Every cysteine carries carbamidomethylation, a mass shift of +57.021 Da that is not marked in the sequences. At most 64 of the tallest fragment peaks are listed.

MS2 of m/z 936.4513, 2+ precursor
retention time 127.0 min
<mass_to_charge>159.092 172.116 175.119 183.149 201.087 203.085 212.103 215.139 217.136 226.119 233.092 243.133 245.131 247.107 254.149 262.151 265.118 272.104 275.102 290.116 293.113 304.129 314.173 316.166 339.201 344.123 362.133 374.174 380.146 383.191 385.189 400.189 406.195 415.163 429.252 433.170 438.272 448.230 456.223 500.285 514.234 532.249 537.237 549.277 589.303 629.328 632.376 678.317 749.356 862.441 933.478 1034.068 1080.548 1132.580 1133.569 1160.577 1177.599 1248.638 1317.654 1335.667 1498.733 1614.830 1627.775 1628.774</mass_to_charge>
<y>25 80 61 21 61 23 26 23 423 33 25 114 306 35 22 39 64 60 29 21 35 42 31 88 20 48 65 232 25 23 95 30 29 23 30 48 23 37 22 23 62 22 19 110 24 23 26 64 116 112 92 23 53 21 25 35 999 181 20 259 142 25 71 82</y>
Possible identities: {"MLEYSAPFALAETWSR": "99%"}
Modified residues: none | Bond coverage: 14 of 15 | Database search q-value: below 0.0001 | Source protein: Phospholipase, patatin-like family (SPO2064, Q5LRR1) | Residues: 97-112 | Measured neutral mass: 1870.888 Da
Interpreted peaks: y1 175.12, y2 262.15, y3 448.23, y4 549.28, y5 678.32, y6 749.36, y7 862.44, y8 933.48, y9 1080.55, y10 1177.60, y10^2 589.30, y11 1248.64, y12 1335.67, y13 1498.73, y14 1627.78, b2 245.13, b3 374.17, b4 537.24, y4-NH3 532.25, y10-NH3 1160.58, y12-H2O 1317.65, a2 217.14, internal-AE 201.09, internal-LE-CO 215.14, internal-LE 243.13, internal-EY-CO 265.12, internal-EY-H2O 275.10, internal-EY 293.11, internal-LAE 314.17, internal-APF 316.17, internal-EYS-H2O 362.13, internal-EYS 380.15, internal-LEY 406.20, internal-PFAL 429.25, internal-PFALA 500.29, internal-PFALAE 629.33, immonium W 159.09, y14+i 1628.77

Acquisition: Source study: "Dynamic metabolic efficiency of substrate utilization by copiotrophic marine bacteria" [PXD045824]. The study's record names Alteromonas macleodii and Ruegeria pomeroyi DSS-3. The protein sample was treated with trypsin for digestion. Source instrument: Orbitrap Fusion.